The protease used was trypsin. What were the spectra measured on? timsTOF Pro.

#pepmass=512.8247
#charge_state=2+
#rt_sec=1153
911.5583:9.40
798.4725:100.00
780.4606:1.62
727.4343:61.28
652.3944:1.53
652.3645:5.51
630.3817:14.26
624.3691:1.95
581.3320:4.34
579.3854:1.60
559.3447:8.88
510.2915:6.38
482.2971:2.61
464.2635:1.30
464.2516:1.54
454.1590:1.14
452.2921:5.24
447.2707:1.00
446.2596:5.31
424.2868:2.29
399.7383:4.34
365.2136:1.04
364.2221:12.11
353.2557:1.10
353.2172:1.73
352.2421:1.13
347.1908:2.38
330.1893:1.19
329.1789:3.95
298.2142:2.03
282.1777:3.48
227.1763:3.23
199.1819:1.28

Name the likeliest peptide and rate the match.
IIAPALVEAK (very high)

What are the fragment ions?
798.4725 [y8] | 727.4343 [y7] | 630.3817 [y6] | 364.2221 [y7++] | 911.5583 [y9] | 559.3447 [y5] | 510.2915 [internal PALVE] | 446.2596 [y4] | 399.7383 [y8++] | 581.3320 [internal PALVEA] | 329.1789 [y3-H2O] | 227.1763 [b2] | 347.1908 [y3] | 298.2142 [b3] | 353.2172 [internal IAPA] | 780.4606 [y8-H2O] | 579.3854 [b6] | 199.1819 [a2] | 447.2707 [y9-H2O++]

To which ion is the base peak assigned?
What appears at m/z 798.4725 is y8, namely the last 8 residues (APALVEAK), charge 1+.